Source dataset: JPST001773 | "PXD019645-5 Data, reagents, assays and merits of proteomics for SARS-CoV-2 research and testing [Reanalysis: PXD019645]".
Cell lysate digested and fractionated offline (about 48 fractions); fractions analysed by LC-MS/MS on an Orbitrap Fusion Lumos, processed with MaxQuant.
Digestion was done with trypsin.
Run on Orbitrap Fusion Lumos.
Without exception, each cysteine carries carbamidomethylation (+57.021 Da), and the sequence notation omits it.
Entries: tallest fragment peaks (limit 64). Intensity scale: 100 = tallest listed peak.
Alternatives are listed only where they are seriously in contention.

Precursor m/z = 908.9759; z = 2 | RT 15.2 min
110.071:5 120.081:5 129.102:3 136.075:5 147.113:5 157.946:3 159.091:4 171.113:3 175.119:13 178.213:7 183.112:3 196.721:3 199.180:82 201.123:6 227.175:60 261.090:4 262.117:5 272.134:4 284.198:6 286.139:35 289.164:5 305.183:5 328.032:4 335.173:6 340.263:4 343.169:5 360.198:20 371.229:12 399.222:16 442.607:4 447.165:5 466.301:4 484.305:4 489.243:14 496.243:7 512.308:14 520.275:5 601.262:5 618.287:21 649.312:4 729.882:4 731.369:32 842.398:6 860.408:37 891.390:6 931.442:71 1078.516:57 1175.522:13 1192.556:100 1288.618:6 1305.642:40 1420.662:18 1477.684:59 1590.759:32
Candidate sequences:
#1 IILGDINFAEIEEANR, probability 0.99
Mods: none
Mass error: +0.3 ppm
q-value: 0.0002
Measured neutral mass: 1815.937 Da
Residues whose order the peaks leave open: none
Annotation:
120.081: imm(F)
171.113: internal LG
175.119: y(1)
199.180: a(2)
227.175: b(2)
262.117: internal NF
272.134: y(2)-NH3
284.198: internal ILG
286.139: internal LGD
289.164: y(2)
340.263: b(3)
343.169: y(3)-NH3
360.198: y(3)
399.222: internal ILGD
489.243: y(4)
512.308: b(5)
601.262: y(5)-NH3
618.287: y(5)
731.369: y(6)
842.398: y(7)-H2O
860.408: y(7)
931.442: y(8)
1078.516: y(9)
1175.522: y(10)-NH3
1192.556: y(10)
1288.618: y(11)-NH3
1305.642: y(11)
1420.662: y(12)
1477.684: y(13)
1590.759: y(14)